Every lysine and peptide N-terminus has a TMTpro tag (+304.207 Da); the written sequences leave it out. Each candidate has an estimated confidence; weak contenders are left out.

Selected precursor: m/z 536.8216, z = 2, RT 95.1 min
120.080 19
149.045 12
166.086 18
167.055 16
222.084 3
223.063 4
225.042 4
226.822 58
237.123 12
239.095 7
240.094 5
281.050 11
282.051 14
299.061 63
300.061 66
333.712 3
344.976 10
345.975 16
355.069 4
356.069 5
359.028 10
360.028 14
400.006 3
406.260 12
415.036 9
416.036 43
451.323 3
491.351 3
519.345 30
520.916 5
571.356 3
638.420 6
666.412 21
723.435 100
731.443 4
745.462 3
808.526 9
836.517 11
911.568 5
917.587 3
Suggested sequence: TLFGIAF (confidence 0.70); alternatively TLFGLAF (confidence 0.30)
Assigned peaks under the best match:
- imm. F, 120.080
- y1, 166.086
- y2, 237.123
- b1, 406.260
- a2, 491.351
- b2, 519.345
- a3, 638.420
- b3, 666.412
- b4, 723.435
- a5, 808.526
- b5, 836.517

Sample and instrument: Proteins were subjected to digestion with trypsin. The mass spectrometer used for acquisition was Orbitrap Fusion Lumos.